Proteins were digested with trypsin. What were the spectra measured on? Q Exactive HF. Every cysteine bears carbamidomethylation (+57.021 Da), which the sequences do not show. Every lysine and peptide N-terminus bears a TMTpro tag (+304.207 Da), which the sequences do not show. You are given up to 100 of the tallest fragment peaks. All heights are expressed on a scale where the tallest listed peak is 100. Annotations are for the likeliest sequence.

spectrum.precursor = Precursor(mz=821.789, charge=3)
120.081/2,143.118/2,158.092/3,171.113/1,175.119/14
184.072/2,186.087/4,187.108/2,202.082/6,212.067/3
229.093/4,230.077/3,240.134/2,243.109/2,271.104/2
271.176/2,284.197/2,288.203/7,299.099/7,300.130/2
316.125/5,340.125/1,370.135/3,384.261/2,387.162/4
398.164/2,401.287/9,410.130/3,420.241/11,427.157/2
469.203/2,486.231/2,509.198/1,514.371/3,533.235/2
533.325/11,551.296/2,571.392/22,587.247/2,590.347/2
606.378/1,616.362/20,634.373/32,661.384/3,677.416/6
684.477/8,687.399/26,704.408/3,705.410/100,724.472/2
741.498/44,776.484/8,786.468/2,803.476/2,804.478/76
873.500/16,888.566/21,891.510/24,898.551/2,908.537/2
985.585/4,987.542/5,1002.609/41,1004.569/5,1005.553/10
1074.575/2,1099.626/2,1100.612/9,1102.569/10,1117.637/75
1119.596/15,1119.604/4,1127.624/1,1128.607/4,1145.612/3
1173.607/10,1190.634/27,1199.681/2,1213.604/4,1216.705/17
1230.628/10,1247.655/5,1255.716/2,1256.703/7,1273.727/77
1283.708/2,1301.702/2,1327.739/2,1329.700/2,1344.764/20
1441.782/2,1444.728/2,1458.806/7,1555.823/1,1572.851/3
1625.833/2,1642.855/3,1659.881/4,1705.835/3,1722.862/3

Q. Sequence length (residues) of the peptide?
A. Length: 21 residues.

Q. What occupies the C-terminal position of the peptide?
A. Residue: arginine (R).

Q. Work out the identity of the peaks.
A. y1 +R (175.119), y2 +L (288.203), y3 +L (401.287), y4 +L (514.371), y5 +G (571.392), y6 +L (684.477), y7 +G (741.498), y8 +F (888.566), y9 +N (1002.609), y10 +D (1117.637), y11 +V (1216.705), y12 +G (1273.727), y13 +A (1344.764), y14 +N (1458.806), y15 +N (1572.851), y16 +S (1659.881), b1 +D (420.241), b2 +L (533.325), b3 +T (634.373), b4 +A (705.410), b5 +V (804.478), b6 +S (891.510), b7 +N (1005.553), b8 +N (1119.596), b9 +A (1190.634), b10 +G (1247.655), b14 (1722.862), y1-NH3 (158.092), y2-NH3 (271.176), y3-NH3 (384.261), y7-NH3 (724.472), y9-NH3 (985.585), y10-H2O (1099.626), y10-NH3 (1100.612), y11-NH3 (1199.681), y12-H2O (1255.716), y12-NH3 (1256.703), y13-NH3 (1327.739), y14-NH3 (1441.782), y15-NH3 (1555.823), y16-NH3 (1642.855), b3-H2O (616.362), b4-H2O (687.399), b5-H2O (786.468), b6-H2O (873.500), b7-H2O (987.542), b8-NH3 (1102.569), b9-NH3 (1173.607), b10-NH3 (1230.628), b11-NH3 (1329.700), b12-NH3 (1444.728), b14-NH3 (1705.835), a3 (606.378), a4 (677.416), a5 (776.484), internal-AV-CO (143.118), internal-AV (171.113), internal-SN-H2O (184.072), internal-NA (186.087), internal-VS (187.108), internal-SN (202.082), internal-NN (229.093), internal-DN (230.077), internal-NAG (243.109), internal-LGL (284.197), internal-NNA (300.130), internal-SNN (316.125), internal-SNNA (387.162), imm. F (120.081)

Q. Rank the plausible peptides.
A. {"DLTAVSNNAGVDNFGLGLLLR": "99%"}

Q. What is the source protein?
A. Succinyl-CoA:3-ketoacid coenzyme A transferase 1, mitochondrial (Oxct1, B2GV06), residues 84 to 104.

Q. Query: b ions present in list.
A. b1, b2, b3, b4, b5, b6, b7, b8, b9, b10 and b14.

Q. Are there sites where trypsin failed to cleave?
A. No.